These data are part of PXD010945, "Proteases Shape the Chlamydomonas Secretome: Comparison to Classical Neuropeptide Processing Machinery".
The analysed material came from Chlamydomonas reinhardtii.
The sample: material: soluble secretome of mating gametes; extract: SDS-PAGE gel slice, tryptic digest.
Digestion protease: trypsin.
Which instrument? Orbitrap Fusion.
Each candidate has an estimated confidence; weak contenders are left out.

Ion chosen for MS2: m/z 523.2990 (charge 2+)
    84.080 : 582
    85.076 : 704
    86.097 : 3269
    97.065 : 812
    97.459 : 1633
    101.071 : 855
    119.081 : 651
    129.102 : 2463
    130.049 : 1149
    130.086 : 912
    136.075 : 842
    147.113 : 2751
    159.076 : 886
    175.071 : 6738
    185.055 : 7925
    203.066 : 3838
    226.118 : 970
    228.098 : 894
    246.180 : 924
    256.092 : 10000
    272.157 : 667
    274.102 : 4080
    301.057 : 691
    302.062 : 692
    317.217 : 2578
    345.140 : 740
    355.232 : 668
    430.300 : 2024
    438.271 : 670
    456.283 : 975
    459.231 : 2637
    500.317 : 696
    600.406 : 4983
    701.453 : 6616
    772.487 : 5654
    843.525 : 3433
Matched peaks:
147.113: y1
246.180: y2
317.217: y3
430.300: y4
600.406: y6
701.453: y7
772.487: y8
843.525: y9
203.066: b2
274.102: b3
345.140: b4
129.102: y1-H2O
130.086: y1-NH3
185.055: b2-H2O
256.092: b3-H2O
175.071: a2
159.076: internal SA
272.157: internal TGL
355.232: internal GLLA
84.080: imm(K-NH3)
86.097: imm(L/I)
Plausible peptides:
1) DSAATGLLAVK | 0.99
Mods: none
Error: +1.8 ppm
Backbone bonds with an ion: 8 of 10
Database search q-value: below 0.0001
Neutral mass: 1044.583 Da
Residues the ladder does not order: D1-S2, G6-L7